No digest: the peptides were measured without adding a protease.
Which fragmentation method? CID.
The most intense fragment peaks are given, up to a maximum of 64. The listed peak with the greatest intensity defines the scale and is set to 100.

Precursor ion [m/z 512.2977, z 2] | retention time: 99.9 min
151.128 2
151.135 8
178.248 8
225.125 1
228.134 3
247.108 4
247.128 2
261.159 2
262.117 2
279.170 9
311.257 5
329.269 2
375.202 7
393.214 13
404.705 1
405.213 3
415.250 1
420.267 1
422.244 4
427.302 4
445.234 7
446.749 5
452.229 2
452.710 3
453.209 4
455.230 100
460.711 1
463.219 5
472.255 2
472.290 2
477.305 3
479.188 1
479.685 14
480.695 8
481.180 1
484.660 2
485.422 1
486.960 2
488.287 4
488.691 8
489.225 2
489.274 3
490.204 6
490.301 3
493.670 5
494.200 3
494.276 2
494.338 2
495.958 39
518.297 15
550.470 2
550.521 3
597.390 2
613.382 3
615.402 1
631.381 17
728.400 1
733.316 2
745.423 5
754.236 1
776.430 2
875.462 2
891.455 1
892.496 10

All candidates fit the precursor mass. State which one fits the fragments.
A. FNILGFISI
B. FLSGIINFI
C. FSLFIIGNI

B, that is, FLSGIINFI. b and y ion matches: 4 for A, 8 for B and 1 for C.

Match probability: 0.98
Interpreted peaks: 631.381: b6; 518.297: b5; 393.214: y3; 892.496: b8; 279.170: y2; 375.202: y3-H2O; 745.423: b7; 488.287: y4-H2O; 489.274: y4-NH3; 490.301: a5; 405.213: b4; 875.462: b8-NH3; 261.159: b2; 728.400: b7-NH3